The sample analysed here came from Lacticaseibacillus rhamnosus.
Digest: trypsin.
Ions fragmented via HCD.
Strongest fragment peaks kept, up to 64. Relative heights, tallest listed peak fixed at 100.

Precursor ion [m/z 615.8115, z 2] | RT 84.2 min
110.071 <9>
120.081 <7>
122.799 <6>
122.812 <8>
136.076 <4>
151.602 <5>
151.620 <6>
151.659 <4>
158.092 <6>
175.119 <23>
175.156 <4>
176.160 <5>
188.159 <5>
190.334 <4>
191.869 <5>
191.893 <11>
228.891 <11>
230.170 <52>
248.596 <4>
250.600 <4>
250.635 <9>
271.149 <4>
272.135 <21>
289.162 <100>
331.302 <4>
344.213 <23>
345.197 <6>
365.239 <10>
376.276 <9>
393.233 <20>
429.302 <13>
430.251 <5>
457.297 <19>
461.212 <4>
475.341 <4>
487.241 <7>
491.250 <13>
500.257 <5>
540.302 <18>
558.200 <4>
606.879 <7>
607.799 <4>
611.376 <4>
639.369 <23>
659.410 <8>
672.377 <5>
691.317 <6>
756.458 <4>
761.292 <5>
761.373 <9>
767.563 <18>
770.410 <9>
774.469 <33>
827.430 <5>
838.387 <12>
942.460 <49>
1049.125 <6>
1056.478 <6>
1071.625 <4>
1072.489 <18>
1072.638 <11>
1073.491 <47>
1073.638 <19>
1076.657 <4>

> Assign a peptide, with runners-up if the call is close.
(tmt)-YFVMGDNR (99%)

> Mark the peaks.
175.12,y1
289.16,y2
461.21,y4
691.32,y6
838.39,y7
393.23,b1
540.30,b2
639.37,b3
770.41,b4
827.43,b5
942.46,b6
158.09,y1-NH3
271.15,y2-H2O
272.14,y2-NH3
365.24,a1
611.38,a3
120.08,immonium F
136.08,immonium Y
230.17,whole tag

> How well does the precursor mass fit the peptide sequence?
The theoretical m/z is 615.8106, which gives an error of +1.5 ppm.

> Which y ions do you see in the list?
y1, y2, y4, y6 and y7.